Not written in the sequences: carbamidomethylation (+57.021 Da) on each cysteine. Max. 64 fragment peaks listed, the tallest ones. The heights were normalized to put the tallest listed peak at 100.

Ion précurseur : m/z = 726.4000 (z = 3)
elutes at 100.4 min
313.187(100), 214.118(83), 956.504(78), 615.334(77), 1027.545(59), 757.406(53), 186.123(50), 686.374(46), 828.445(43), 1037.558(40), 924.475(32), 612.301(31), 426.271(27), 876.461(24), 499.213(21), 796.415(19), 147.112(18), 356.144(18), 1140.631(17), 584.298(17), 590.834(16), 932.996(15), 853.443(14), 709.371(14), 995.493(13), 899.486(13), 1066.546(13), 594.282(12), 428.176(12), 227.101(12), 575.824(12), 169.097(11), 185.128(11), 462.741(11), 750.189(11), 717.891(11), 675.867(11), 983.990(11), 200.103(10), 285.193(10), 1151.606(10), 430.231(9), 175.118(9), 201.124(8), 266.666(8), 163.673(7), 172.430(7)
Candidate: NVVLPTGGDAIIAGAAAAPEEIK
Confidence: confident
Not ruled out: none
Mods: none
Elemental formula: C96H161N25O32
Precursor neutral mass: 2176.178 Da
Stretches of unproven order: N1-V2, P5-D9, P19-I22
Peaks accounted for: 147.112 [y1], 169.097 [internal AP], 185.128 [internal AI], 186.123 [a2], 200.103 [internal AGA], 214.118 [b2], 227.101 [internal PE], 285.193 [a3], 313.187 [b3], 356.144 [internal PEE], 426.271 [b4], 428.176 [internal PTGGD], 499.213 [internal PTGGDA], 615.334 [y5], 686.374 [y6], 757.406 [y7], 828.445 [y8], 853.443 [b9], 876.461 [y19(2+)], 899.486 [y9], 924.475 [b10], 932.996 [y20(2+)], 956.504 [y10], 1027.545 [y11], 1037.558 [b11], 1140.631 [y12]

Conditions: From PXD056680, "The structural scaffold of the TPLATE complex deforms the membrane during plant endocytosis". The sample was prepared from Arabidopsis thaliana. The digesting enzyme was trypsin.